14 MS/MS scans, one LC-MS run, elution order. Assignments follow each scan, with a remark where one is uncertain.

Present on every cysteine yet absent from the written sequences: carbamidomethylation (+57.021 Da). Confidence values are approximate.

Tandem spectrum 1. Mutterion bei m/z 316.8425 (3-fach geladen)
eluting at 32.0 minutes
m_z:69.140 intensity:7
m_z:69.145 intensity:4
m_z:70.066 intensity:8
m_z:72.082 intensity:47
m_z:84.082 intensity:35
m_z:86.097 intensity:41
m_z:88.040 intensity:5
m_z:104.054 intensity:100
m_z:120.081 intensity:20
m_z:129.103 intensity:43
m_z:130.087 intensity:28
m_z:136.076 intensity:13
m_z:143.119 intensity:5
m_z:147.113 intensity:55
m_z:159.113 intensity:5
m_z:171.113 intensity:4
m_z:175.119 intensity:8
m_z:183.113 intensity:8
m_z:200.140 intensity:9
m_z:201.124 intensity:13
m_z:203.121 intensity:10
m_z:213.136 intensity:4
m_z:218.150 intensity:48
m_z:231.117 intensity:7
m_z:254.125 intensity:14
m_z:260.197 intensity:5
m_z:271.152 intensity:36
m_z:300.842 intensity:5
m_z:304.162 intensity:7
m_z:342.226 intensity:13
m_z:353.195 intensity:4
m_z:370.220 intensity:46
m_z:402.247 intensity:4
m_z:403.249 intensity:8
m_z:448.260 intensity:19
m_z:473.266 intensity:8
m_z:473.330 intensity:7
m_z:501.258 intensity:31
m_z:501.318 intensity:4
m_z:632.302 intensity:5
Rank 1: NRVMMVAK - near certain, 99%
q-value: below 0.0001; From protein: Protein disulfide-isomerase A3 (Pdia3, P27773); Position in protein: 281-288; Observed mass: 947.506 Da
Matched peaks:
- y_1, 147.113
- y_2, 218.150
- y_3²⁺, 159.113
- y_4, 448.260
- b_2, 271.152
- b_3, 370.220
- b_4, 501.258
- b_5, 632.302
- y_1-H2O, 129.103
- y_1-NH3, 130.087
- y_2-H2O, 200.140
- y_2-NH3, 201.124
- b_2-NH3, 254.125
- b_3-NH3, 353.195
- a_3, 342.226
- a_4, 473.266
- internal VA-CO, 143.119
- internal VA, 171.113
- internal VM-CO, 203.121
- internal VM, 231.117
- imm(V), 72.082
- imm(K-NH3), 84.082
- imm(M), 104.054

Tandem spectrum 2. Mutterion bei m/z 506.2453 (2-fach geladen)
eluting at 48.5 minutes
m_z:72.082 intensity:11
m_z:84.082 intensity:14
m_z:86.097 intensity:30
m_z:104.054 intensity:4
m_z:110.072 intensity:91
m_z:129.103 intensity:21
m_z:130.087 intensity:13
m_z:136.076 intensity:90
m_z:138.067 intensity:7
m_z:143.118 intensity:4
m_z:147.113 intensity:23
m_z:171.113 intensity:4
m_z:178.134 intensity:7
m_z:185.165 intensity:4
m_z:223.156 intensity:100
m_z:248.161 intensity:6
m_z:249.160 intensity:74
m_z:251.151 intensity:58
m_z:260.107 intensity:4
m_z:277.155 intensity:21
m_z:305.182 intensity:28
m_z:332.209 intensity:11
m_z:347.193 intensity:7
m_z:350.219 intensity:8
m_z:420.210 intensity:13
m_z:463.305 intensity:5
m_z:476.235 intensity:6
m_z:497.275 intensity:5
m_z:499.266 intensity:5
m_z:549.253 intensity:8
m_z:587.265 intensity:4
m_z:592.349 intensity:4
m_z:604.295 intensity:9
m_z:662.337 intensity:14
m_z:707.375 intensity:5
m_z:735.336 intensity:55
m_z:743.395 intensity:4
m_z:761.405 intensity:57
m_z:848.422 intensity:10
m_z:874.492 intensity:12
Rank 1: YLMQEAEK - near certain, 99%
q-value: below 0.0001; From protein: Cytochrome P450 3A41 (Cyp3a41a, Q9JMA7); Position in protein: 159-166; Observed mass: 1010.476 Da
Matched peaks:
- y_1, 147.113
- y_3, 347.193
- y_4, 476.235
- y_5, 604.295
- y_6, 735.336
- y_7, 848.422
- b_2, 277.155
- y_1-H2O, 129.103
- y_1-NH3, 130.087
- y_5-NH3, 587.265
- a_2, 249.160
- internal MQ, 260.107
- imm(K-NH3), 84.082
- imm(L/I), 86.097
- imm(M), 104.054
- imm(Y), 136.076

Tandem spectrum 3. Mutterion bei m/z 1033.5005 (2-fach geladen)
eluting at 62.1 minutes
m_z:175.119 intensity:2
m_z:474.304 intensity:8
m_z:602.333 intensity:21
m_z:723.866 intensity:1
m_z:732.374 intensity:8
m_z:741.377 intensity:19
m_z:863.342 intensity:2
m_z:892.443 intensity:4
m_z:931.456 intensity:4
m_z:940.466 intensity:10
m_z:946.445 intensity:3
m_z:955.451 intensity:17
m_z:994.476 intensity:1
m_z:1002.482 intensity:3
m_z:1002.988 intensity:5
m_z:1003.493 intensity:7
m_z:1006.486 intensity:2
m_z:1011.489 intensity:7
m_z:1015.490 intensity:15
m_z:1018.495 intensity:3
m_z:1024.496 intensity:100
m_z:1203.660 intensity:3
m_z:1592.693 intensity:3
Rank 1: GESPVDYDGGRTRSDIVSR - very likely, 90%
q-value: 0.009; From protein: Protein disulfide-isomerase A6 (Pdia6, Q922R8); Position in protein: 246-264; Observed mass: 2064.986 Da
Matched peaks:
- y_1, 175.119
- y_4, 474.304
- y_11, 1203.660
- y_11²⁺, 602.333
- y_13²⁺, 741.377
- y_17²⁺, 940.466
- b_8, 863.342
- b_15, 1592.693
- b_18²⁺, 946.445
- y_13-H2O²⁺, 732.374
- y_17-H2O²⁺, 931.456
- precursor-H2O²⁺, 1024.496

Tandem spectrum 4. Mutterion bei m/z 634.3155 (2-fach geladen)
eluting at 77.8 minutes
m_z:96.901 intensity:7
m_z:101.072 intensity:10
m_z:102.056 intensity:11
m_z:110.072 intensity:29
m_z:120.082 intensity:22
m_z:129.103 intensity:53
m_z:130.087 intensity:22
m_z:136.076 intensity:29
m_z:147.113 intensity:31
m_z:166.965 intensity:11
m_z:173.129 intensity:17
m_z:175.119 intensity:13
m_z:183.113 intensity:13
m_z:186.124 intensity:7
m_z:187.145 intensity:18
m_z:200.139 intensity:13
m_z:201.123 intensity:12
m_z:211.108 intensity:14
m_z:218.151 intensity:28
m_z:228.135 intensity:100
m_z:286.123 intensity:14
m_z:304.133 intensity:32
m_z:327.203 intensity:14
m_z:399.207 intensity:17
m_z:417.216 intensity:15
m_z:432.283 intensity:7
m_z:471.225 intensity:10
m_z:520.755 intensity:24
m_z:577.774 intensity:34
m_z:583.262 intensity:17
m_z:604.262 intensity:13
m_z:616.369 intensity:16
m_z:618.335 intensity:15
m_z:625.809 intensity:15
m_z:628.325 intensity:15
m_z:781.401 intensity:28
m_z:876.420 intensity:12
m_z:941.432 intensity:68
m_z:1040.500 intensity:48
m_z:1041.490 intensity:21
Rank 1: INVCYWREK - near certain, 99%
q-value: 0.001; From protein: Peroxisomal sarcosine oxidase (Pipox, Q9D826); Position in protein: 224-232; Observed mass: 1266.616 Da
Matched peaks:
- y_1, 147.113
- y_4, 618.335
- y_5, 781.401
- y_6, 941.432
- y_7, 1040.500
- y_7²⁺, 520.755
- y_8²⁺, 577.774
- b_2, 228.135
- b_3, 327.203
- y_1-H2O, 129.103
- y_1-NH3, 130.087
- b_2-NH3, 211.108
- a_2, 200.139
- precursor-NH3²⁺, 625.809
- imm(E), 102.056
- imm(Y), 136.076

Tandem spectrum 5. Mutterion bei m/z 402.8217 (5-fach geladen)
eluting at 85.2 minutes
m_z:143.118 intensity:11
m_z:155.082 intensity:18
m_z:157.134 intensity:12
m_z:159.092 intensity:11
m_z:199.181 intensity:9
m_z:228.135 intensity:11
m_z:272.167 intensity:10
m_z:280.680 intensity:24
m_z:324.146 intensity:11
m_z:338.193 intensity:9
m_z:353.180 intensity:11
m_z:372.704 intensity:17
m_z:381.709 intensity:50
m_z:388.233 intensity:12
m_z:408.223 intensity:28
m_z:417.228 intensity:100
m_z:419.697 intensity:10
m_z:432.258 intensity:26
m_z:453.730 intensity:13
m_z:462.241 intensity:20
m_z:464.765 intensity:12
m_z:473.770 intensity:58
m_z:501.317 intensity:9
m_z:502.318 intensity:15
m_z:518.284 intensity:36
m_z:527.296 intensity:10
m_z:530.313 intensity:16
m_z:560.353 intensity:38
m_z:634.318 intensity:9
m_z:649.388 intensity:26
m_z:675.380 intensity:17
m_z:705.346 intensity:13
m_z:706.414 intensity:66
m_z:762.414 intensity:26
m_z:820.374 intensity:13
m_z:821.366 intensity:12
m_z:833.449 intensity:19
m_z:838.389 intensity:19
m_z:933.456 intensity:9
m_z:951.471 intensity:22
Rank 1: INGEWHTIILASDKREK - near certain, 99%
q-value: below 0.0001; Observed mass: 2009.072 Da
Matched peaks:
- y_3, 432.258
- y_4, 560.353
- y_4²⁺, 280.680
- y_5, 675.380
- y_5²⁺, 338.193
- y_6, 762.414
- y_6²⁺, 381.709
- y_7, 833.449
- y_7²⁺, 417.228
- y_8²⁺, 473.770
- y_9²⁺, 530.313
- b_2, 228.135
- b_7, 838.389
- b_7²⁺, 419.697
- b_8, 951.471
- y_4-NH3²⁺, 272.167
- y_6-H2O²⁺, 372.704
- y_7-H2O²⁺, 408.223
- y_8-H2O²⁺, 464.765
- b_7-H2O, 820.374
- b_7-NH3, 821.366
- b_8-H2O, 933.456
- internal WH, 324.146
- imm(W), 159.092

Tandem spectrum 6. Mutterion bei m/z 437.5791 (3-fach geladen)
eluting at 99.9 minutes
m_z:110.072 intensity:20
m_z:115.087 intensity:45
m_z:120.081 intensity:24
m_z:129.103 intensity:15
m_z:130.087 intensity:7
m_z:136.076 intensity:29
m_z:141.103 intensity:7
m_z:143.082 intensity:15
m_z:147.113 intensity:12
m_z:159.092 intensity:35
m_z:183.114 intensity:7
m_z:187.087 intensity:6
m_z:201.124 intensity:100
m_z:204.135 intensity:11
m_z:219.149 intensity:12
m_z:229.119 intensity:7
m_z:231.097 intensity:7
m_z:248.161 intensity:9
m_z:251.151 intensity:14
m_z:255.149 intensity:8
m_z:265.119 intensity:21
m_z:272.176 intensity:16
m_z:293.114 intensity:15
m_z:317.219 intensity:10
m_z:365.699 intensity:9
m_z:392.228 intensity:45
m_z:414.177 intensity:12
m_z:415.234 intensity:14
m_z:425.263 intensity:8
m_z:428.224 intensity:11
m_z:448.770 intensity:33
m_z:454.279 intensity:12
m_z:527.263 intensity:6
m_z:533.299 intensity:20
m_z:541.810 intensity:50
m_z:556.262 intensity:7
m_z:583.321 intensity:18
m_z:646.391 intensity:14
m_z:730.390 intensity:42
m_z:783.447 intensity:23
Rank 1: DLWLHIRETK - near certain, 99%
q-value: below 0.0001; From protein: Glutamyl aminopeptidase (Enpep, P16406); Position in protein: 123-132; Observed mass: 1309.715 Da
Matched peaks:
- y_1, 147.113
- y_2, 248.161
- y_5, 646.391
- y_6, 783.447
- y_6²⁺, 392.228
- y_7²⁺, 448.770
- y_8²⁺, 541.810
- b_2, 229.119
- y_1-H2O, 129.103
- y_1-NH3, 130.087
- a_2, 201.124
- internal ET, 231.097
- internal LH, 251.151
- imm(H), 110.072
- imm(W), 159.092

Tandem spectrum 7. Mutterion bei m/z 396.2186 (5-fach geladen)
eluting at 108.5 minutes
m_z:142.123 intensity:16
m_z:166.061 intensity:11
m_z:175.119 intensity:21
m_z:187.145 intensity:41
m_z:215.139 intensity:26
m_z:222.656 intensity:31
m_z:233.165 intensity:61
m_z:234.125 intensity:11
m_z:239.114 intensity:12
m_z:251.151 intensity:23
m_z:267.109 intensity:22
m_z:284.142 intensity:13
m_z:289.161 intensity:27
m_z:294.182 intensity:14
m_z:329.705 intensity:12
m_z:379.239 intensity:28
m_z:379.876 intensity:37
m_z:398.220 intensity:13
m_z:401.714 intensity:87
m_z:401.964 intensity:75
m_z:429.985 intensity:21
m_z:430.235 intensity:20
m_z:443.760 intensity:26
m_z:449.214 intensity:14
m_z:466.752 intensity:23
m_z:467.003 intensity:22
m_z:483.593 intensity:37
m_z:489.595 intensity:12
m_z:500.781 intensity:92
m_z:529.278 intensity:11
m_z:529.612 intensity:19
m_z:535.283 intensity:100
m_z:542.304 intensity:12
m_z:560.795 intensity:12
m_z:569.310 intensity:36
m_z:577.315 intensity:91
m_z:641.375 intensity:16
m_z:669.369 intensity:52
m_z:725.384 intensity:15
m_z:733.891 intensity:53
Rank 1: LFLHESIHNEVVDRLR - near certain, 99%
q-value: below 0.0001; From protein: Alpha-aminoadipic semialdehyde dehydrogenase (Aldh7a1, Q9DBF1); Position in protein: 336-351; Observed mass: 1976.057 Da
Matched peaks:
- y_1, 175.119
- y_3²⁺, 222.656
- y_5²⁺, 329.705
- y_6²⁺, 379.239
- y_7²⁺, 443.760
- y_8²⁺, 500.781
- y_9²⁺, 569.310
- y_9³⁺, 379.876
- y_11²⁺, 669.369
- y_12²⁺, 733.891
- y_12³⁺, 489.595
- y_13³⁺, 535.283
- y_4-NH3, 542.304
- y_5-NH3, 641.375
- y_9-NH3²⁺, 560.795
- y_12-NH3²⁺, 725.384
- a_2, 233.165
- internal HE-CO, 239.114
- internal LH, 251.151
- internal HE, 267.109
- internal FLH, 398.220

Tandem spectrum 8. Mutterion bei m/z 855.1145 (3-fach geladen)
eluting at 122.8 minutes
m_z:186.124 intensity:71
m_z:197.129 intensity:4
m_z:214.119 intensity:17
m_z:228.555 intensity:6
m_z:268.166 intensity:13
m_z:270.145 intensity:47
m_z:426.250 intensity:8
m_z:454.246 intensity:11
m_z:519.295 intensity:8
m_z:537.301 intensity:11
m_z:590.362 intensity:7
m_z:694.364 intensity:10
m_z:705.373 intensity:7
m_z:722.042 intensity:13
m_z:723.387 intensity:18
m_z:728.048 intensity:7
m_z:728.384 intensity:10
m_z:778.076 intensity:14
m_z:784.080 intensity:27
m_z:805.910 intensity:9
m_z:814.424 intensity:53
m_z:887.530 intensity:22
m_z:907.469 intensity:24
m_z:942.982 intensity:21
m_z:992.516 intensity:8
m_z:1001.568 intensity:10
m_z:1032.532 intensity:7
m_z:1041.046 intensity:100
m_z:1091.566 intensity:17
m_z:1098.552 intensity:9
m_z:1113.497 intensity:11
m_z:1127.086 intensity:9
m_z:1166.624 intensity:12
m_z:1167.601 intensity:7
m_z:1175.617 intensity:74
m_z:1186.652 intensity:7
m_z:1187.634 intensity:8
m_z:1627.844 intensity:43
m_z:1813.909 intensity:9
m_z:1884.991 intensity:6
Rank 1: HASGRAVAADSIRLNQPCLNLSGR - toss-up, 60%
Observed mass: 2562.322 Da
Matched peaks:
- y_14, 1627.844
- y_14²⁺, 814.424
- y_16, 1813.909
- y_16²⁺, 907.469
- y_17, 1884.991
- y_17²⁺, 942.982
- y_18²⁺, 992.516
- b_22²⁺, 1166.624
- y_12-H2O²⁺, 705.373
- y_14-NH3²⁺, 805.910
- b_14-H2O²⁺, 694.364

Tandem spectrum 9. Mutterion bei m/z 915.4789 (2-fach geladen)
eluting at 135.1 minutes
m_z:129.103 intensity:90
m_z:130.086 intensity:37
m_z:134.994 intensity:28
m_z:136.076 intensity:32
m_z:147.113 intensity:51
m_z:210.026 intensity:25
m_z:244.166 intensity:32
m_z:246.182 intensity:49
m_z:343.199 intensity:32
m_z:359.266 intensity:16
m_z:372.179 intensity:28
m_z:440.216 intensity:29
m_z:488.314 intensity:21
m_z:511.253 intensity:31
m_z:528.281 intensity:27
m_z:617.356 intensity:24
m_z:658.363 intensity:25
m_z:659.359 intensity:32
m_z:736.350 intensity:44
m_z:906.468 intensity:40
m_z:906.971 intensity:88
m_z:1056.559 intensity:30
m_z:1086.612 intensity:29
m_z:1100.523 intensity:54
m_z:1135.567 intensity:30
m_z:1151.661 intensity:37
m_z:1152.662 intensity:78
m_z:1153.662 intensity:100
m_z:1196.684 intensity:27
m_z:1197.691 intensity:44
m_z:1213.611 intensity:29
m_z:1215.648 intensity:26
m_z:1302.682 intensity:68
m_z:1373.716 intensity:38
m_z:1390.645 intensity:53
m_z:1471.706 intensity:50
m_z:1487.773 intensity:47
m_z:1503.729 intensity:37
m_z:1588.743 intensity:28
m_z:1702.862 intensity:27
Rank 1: KDVNASEEQVLEEIVK - near certain, 99%
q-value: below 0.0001; From protein: Acyl-CoA synthetase short-chain family member 3, mitochondrial (Acss3, Q14DH7); Position in protein: 601-616; Observed mass: 1828.943 Da
Matched peaks:
- y_1, 147.113
- y_2, 246.182
- y_3, 359.266
- y_4, 488.314
- y_5, 617.356
- y_9, 1086.612
- y_10, 1215.648
- y_11, 1302.682
- y_12, 1373.716
- y_13, 1487.773
- b_3, 343.199
- b_5, 528.281
- b_10, 1100.523
- b_11, 1213.611
- b_13, 1471.706
- b_13²⁺, 736.350
- y_1-H2O, 129.103
- y_1-NH3, 130.086
- b_4-NH3, 440.216
- b_5-NH3, 511.253
- precursor-H2O²⁺, 906.468
- precursor-NH3²⁺, 906.971
- internal LEE, 372.179

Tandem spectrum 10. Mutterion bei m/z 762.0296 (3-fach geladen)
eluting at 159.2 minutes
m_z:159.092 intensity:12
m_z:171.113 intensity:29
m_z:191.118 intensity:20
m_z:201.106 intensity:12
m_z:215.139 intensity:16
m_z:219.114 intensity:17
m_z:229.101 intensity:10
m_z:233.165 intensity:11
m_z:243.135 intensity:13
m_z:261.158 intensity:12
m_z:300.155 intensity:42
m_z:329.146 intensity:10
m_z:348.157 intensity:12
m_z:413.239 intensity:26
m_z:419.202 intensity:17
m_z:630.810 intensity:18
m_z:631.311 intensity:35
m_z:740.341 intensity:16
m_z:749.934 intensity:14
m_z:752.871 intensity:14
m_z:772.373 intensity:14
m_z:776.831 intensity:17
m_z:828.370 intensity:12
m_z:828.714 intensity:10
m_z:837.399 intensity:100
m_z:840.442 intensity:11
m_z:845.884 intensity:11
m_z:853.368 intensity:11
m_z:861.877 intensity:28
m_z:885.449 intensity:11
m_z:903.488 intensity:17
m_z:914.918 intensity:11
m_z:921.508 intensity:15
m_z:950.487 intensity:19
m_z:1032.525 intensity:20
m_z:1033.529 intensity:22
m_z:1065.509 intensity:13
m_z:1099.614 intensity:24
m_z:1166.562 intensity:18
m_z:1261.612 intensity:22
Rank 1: AVEIVAQEMM[Oxidation]TDLPSTFEEK - toss-up, 50%; alternatively AVEIVAQEM[Oxidation]MTDLPSTFEEK - toss-up, 40%
Same sequence; the site is what is uncertain.
From protein: Sterol carrier protein 2 (Scp2, P32020); Position in protein: 251-270; Observed mass: 2283.067 Da
Matched peaks (top candidate):
- y_6, 740.341
- y_7, 837.399
- y_7²⁺, 419.202
- y_8, 950.487
- y_9, 1065.509
- y_10, 1166.562
- b_2, 171.113
- b_3, 300.155
- b_4, 413.239
- b_8, 840.442
- internal AQE, 329.146

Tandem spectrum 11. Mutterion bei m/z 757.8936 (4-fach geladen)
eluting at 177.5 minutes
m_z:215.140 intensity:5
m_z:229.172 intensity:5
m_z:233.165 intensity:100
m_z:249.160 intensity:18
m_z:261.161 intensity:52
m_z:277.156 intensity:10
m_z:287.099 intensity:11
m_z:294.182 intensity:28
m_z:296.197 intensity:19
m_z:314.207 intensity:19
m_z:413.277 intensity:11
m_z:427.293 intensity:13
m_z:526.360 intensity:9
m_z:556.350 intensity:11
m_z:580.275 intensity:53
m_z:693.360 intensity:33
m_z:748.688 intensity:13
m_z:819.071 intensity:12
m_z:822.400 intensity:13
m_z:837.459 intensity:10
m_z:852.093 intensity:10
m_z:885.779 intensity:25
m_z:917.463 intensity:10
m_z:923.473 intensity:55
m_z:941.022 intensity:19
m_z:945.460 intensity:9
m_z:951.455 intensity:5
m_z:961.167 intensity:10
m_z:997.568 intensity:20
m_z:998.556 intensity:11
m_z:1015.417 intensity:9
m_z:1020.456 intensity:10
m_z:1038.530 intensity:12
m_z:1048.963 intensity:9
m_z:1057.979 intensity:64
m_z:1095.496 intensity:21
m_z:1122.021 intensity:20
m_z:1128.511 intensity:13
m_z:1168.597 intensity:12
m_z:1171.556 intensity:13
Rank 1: FLLTVLVKPSGTRCFVDGSEEIGNDFK - near certain, 99%
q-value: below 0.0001; From protein: Coxsackievirus and adenovirus receptor homolog (Cxadr, P97792); Position in protein: 133-159; Observed mass: 3027.545 Da
Matched peaks:
- y_2, 294.182
- y_5, 580.275
- y_6, 693.360
- y_7, 822.400
- y_8, 951.455
- y_10, 1095.496
- y_19²⁺, 1057.979
- y_20²⁺, 1122.021
- y_21²⁺, 1171.556
- y_22³⁺, 819.071
- y_23³⁺, 852.093
- y_24³⁺, 885.779
- y_25³⁺, 923.473
- y_26³⁺, 961.167
- b_2, 261.161
- b_21²⁺, 1168.597
- y_2-NH3, 277.156
- y_9-H2O, 1020.456
- y_19-H2O²⁺, 1048.963
- b_5-H2O, 556.350
- a_2, 233.165
- internal LT, 215.140
- internal GND, 287.099
- internal LTV-H2O, 296.197
- internal LTV, 314.207
- internal TVLV, 413.277
- internal LLTV, 427.293

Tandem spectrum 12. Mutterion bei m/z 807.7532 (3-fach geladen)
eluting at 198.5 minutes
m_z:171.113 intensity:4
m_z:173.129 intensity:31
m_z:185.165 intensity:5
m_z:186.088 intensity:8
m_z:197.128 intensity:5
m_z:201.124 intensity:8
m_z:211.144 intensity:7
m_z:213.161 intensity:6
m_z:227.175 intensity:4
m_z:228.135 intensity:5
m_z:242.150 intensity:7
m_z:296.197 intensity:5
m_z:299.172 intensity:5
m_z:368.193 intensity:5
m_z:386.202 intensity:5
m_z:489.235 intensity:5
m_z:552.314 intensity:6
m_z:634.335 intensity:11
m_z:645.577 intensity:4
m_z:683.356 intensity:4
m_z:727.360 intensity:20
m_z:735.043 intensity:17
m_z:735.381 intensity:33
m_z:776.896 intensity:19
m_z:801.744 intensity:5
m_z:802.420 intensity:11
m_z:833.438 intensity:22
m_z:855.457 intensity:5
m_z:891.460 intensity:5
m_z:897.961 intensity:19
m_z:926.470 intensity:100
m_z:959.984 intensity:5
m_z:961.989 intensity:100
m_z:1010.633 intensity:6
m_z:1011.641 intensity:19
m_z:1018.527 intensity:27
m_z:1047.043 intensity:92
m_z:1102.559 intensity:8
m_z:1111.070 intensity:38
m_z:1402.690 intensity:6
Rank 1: SLQGLAGEIVGEVRSHIEENQR - very likely, 90%
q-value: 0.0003; From protein: Regulator of microtubule dynamics protein 3 (Rmdn3, Q3UJU9); Position in protein: 114-135; Observed mass: 2420.238 Da
Matched peaks:
- y_10²⁺, 634.335
- y_12²⁺, 727.360
- y_13²⁺, 776.896
- y_14²⁺, 833.438
- y_15²⁺, 897.961
- y_16²⁺, 926.470
- y_17²⁺, 961.989
- y_18²⁺, 1018.527
- y_19²⁺, 1047.043
- y_20²⁺, 1111.070
- b_2, 201.124
- b_4, 386.202
- y_20-NH3²⁺, 1102.559
- b_4-H2O, 368.193
- b_6-H2O, 552.314
- a_2, 173.129
- precursor-H2O³⁺, 801.744
- internal GL, 171.113
- internal IV-CO, 185.165
- internal QG, 186.088
- internal IV, 213.161
- internal LQ, 242.150
- internal LQG, 299.172

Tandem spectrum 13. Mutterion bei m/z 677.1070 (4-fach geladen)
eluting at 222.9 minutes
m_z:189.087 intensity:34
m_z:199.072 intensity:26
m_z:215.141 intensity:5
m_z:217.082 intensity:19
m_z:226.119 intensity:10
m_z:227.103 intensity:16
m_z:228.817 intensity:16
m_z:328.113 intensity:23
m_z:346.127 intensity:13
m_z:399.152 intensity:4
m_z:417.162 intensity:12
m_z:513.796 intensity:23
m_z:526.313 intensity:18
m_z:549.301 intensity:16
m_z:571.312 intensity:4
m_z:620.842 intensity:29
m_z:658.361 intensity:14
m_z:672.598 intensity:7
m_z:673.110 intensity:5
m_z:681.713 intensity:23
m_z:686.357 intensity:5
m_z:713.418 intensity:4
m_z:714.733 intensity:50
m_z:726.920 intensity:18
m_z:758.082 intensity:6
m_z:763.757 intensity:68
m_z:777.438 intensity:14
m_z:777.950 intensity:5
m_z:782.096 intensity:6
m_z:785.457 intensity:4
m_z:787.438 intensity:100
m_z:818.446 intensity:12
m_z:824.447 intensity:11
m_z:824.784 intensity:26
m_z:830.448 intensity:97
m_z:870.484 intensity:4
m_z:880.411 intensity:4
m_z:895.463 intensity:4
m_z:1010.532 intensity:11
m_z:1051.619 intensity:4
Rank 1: DTEAFVARDFTVLVDRAIHSSLSR - near certain, 99%
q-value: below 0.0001; From protein: Peroxisomal ATPase PEX1 (Pex1, Q5BL07); Position in protein: 776-799; Observed mass: 2704.399 Da
Matched peaks:
- y_5, 549.301
- y_6, 686.357
- y_8, 870.484
- y_9²⁺, 513.796
- y_10²⁺, 571.312
- y_11²⁺, 620.842
- y_13²⁺, 726.920
- y_14²⁺, 777.438
- y_18³⁺, 681.713
- y_19³⁺, 714.733
- y_20³⁺, 763.757
- y_21³⁺, 787.438
- y_22³⁺, 830.448
- b_2, 217.082
- b_3, 346.127
- b_4, 417.162
- b_18²⁺, 1010.532
- b_2-H2O, 199.072
- b_3-H2O, 328.113
- b_4-H2O, 399.152
- a_2, 189.087
- precursor-H2O⁴⁺, 672.598

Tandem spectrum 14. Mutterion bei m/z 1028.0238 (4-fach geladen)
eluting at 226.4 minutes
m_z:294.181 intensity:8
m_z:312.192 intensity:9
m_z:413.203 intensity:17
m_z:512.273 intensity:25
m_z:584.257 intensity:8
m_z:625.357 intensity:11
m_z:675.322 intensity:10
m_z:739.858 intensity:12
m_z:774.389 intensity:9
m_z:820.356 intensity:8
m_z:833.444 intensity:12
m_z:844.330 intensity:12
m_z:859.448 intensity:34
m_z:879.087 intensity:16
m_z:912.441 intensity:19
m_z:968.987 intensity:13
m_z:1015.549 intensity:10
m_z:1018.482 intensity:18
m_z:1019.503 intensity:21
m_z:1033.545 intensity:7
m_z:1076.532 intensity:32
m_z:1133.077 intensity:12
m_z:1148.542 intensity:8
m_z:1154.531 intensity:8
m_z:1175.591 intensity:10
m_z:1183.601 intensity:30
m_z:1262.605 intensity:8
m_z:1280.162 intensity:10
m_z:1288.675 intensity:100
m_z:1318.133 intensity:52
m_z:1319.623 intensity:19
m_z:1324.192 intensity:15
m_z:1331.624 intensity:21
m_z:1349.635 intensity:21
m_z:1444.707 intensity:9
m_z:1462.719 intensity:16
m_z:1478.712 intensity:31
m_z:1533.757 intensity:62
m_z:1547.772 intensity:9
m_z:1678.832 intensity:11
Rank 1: TLYDIQVLSLSQLPEIEDMEISLPNIHYFNIDMSK - toss-up, 60%
Observed mass: 4108.066 Da
Matched peaks:
- y_9, 1154.531
- y_12, 1478.712
- y_12²⁺, 739.858
- y_14, 1678.832
- y_19²⁺, 1148.542
- y_22²⁺, 1318.133
- y_22³⁺, 879.087
- b_7, 833.444
- b_9, 1033.545
- b_9-H2O, 1015.549
- internal PEIED, 584.257

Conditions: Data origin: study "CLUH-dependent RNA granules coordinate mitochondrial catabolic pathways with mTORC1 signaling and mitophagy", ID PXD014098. This sample is of Mus musculus origin. The study asks how the mRNA-binding protein CLUH organises mitochondrial metabolism in liver cells in response to nutrients. Label-free proteomics compared primary hepatocytes from liver-specific Cluh knockout mice and wild-type littermates, under basal glucose-rich medium and after 2 h of HBSS starvation. Sample details: material: primary hepatocytes; genotype: liver-specific Cluh knockout. Peptides were produced with trypsin as the protease. The measurements used Q Exactive as the mass spectrometer and HCD for fragmentation.